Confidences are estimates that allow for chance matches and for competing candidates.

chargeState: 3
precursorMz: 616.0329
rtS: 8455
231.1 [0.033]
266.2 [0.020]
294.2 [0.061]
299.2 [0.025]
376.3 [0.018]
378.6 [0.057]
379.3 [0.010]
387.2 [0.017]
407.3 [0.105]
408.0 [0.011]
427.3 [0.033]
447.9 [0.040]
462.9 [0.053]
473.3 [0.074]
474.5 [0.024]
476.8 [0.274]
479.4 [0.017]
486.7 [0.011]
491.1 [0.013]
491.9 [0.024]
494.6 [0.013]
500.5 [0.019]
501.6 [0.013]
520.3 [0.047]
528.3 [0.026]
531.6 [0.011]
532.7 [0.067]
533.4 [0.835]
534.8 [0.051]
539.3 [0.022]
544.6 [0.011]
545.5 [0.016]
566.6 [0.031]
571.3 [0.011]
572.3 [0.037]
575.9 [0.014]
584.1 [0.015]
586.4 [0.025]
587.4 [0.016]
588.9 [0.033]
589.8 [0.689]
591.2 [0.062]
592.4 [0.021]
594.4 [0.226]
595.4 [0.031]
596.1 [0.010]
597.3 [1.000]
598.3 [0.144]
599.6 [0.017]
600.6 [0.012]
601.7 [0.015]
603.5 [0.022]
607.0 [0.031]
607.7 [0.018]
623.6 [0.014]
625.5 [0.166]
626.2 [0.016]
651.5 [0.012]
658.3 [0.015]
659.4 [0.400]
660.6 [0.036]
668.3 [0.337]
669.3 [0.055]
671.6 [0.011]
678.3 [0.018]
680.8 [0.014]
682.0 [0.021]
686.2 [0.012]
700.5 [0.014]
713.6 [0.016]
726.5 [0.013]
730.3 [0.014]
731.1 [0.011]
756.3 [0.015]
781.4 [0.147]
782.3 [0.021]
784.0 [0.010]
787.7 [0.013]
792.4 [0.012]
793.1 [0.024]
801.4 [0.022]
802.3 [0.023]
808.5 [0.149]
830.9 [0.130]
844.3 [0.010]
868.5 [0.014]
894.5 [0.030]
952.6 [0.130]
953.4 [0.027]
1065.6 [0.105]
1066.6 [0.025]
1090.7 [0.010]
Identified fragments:
y2 +PD 231.1
y5 +PIR 597.3
y5++ 299.2
y6 +A 668.3
y7 +L 781.4
y8 +L 894.5
y8++ 447.9
y11++ +PPV 594.4
b3 +(+229.16)-QVA 528.3
b4 +M 659.4
b7 +PPV 952.6
b7++ 476.8
b8 +L 1065.6
b8++ 533.4
b9++ +L 589.8
b10++ +A 625.5
b13++ +PIR 808.5
y5 isotope 598.3
b4 isotope 660.6
y6 isotope 669.3
y7 isotope 782.3
b8 isotope 1066.6
First choice: (+229.16)-QVAMPPVLLAPIRPD
Est. probability: 99%
Theoretical neutral mass: 1845.0749 Da; Explained intensity: 74%; Precursor neutral mass: 1845.077 Da; Termini: one end was not made by the enzyme; Order not shown by the fragments: Q1-A3, P5-V7, P11-R13, P14-D15

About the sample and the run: The origin of the sample is Paratrimastix pyriformis. Sample conditions: material: cells; tmt channels: differential centrifugation subcellular fractions (LOPIT). Enzymatic digestion was performed using trypsin. Acquisition: CID on Orbitrap Fusion. Low-resolution MS/MS; allow 0.5 m/z on fragment masses.